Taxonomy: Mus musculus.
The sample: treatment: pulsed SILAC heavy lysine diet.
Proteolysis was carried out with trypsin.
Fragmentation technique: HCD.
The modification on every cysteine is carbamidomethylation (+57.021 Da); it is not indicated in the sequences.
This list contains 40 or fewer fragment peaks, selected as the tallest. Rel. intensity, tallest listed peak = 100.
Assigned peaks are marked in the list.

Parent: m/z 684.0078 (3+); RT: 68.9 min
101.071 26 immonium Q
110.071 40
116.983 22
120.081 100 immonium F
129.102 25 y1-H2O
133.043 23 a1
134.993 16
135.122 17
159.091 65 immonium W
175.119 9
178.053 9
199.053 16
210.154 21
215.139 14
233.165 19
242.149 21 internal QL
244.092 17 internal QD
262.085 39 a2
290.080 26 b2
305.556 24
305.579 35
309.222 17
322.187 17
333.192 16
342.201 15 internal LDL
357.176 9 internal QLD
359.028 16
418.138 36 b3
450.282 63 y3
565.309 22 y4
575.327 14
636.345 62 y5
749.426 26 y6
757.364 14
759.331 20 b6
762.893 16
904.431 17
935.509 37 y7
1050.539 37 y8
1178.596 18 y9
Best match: CEQLDLLQDWLADFRK 99%
Modified residues: only the fixed ones
Elemental formula: C91H140N24O28S
Monoisotopic mass: 2048.9990 Da
Precursor mass error: +1.3 ppm
Explained intensity: 65%
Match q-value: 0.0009
Protein: Sphingomyelin phosphodiesterase 3 (Smpd3, Q9JJY3)
Position in protein: 471-486
Observed mass: 2049.002 Da
Stretches of unproven order: C1-E2, L4-L6, F14-K16